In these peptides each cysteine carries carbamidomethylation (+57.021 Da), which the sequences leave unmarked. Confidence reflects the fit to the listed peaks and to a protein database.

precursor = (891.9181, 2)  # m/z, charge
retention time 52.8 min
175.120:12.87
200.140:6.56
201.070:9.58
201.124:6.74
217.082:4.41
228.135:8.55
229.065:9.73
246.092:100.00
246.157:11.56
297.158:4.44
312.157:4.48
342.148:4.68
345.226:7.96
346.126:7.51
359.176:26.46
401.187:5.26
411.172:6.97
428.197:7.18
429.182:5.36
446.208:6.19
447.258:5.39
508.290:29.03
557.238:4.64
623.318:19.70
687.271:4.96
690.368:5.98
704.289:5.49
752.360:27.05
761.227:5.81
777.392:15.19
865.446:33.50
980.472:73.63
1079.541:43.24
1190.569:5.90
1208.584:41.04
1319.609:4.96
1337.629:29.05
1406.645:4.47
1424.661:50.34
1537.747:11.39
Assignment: MNLSEEVDLEDYVAR
Certainty: 0.99
PTMs: none; Chemical formula: C75H119N19O29S; Bonds covered: 13 of 14; From protein: 26S proteasome regulatory subunit 6B (PSMC4, P43686); Residues: 352-366; Organism: Homo sapiens
Peaks accounted for:
ion	m/z
b2	246.092
y8	980.472
y12	1424.661
y9	1079.541
y10	1208.584
y7	865.446
y11	1337.629
y4	508.290
y6	752.360
b3	359.176
y5	623.318
y1	175.120
y2	246.157
y13	1537.747
b2-17	229.065
internal-NL	228.135
y3	345.226
internal-SEE	346.126
b4-18	428.197
internal-LS	201.124
internal-NL-28	200.140
b4	446.208
y10-18	1190.569
b6	704.289
b4-17	429.182
y11-18	1319.609
b6-17	687.271
b3-17	342.148
b5-18	557.238
y12-18	1406.645
internal-SE	217.082

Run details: The analysed material came from Homo sapiens. Digestion enzyme: trypsin. Fragmented using HCD.